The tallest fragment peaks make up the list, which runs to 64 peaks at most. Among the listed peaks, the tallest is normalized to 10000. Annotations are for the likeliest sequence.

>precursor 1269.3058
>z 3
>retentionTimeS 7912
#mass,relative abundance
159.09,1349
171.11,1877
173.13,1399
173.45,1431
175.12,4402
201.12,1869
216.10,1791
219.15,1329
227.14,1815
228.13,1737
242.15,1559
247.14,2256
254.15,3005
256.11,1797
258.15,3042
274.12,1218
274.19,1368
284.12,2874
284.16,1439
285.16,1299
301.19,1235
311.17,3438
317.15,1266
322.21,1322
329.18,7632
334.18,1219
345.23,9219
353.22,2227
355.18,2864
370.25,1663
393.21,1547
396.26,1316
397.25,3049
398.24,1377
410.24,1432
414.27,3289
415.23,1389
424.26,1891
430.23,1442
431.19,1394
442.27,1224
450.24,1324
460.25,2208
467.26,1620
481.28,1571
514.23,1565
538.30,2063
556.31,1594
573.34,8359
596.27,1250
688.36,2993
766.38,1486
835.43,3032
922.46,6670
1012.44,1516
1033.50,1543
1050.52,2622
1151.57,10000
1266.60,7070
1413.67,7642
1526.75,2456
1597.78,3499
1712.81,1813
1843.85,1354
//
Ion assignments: 171.11 = LG internal, 173.13 = SL-CO internal, 175.12 = y1, 201.12 = SL internal, 216.10 = SQ internal, 228.13 = GLG internal, 242.15 = QL internal, 254.15 = b3-H2O, 258.15 = SLG internal, 274.19 = y2, 285.16 = GLGG internal, 301.19 = a4, 311.17 = b4-H2O, 317.15 = TSQ internal, 329.18 = b4, 345.23 = y3, 414.27 = a5, 424.26 = b5-H2O, 430.23 = ITSQ internal, 431.19 = EGLM internal, 442.27 = b5, 460.25 = y4, 481.28 = b6-H2O, 538.30 = b7-H2O, 556.31 = b7, 573.34 = y5, 688.36 = y6, 835.43 = y7, 922.46 = y8, 1033.50 = y9-NH3, 1050.52 = y9, 1151.57 = y10, 1266.60 = y11, 1413.67 = y12, 1526.75 = y13, 1597.78 = y14, 1712.81 = y15, 1843.85 = y16
Proposed peptide: ASLGLGGITSQLVSLHEEGLMDALFDTQSFDLDAVR, probability 99%
Molecular formula: C166H265N43O57S | Calculated monoisotopic mass: 3804.8880 Da | Backbone bonds with an ion: 19 of 35 | Taxon: Fusobacterium nucleatum | Residues the ladder does not order: A1-G4, I8-L20

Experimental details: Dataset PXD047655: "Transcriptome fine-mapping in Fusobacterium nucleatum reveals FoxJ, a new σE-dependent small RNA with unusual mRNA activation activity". Source species: Fusobacterium nucleatum subsp. nucleatum ATCC 23726. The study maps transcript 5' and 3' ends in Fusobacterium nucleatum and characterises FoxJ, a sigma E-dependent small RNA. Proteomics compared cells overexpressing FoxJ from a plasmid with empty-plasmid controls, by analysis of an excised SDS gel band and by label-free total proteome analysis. Recorded for this sample: strain: ATCC 23726; material: cells; genome: NZ_CP028109.1. Proteins were digested with trypsin. Data were collected with HCD fragmentation on Orbitrap Fusion.